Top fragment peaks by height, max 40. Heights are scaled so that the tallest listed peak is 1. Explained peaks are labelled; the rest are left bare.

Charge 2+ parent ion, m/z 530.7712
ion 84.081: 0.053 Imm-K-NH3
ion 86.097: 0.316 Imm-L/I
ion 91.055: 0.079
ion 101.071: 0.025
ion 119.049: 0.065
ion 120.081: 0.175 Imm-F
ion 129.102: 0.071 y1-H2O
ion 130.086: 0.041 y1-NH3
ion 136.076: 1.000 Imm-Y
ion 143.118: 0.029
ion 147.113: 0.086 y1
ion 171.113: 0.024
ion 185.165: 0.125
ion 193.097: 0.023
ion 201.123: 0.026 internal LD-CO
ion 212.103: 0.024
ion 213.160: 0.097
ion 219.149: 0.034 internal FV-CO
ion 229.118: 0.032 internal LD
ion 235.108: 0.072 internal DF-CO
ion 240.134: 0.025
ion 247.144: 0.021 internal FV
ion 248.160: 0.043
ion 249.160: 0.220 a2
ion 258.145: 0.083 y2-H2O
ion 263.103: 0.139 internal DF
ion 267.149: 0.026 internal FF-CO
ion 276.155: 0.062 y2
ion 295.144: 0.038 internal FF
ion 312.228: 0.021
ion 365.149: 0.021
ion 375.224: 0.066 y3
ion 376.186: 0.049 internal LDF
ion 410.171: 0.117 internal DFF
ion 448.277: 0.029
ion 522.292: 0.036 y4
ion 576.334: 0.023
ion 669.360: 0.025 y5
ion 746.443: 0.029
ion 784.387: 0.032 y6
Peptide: YLDFFVEK (99%)
Matched intensity: 81%; Cleavages seen: 6 of 7; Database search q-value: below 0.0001; Protein match: Alanine--tRNA ligase (alaS, P67010); Residues: 13-20; Organism: Staphylococcus aureus; Observed mass: 1059.528 Da; Order not fixed by the main ion series: Y1-L2
Probable co-eluting peptide: VLVLGAGYAGLQTVTK/3 at m/z 530.65, with b2 213.16, y2 248.16, b3 312.23, y4 448.28, y5 576.33, y7 746.44

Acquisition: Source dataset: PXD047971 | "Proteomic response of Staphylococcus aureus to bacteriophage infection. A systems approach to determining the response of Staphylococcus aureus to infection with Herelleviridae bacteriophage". Sampled organism(s): Staphylococcus aureus. Experimental condition: strain: SA191REV (sequence type 239); material: cells; medium: LB. Digested with trypsin. The data come from Q Exactive HF.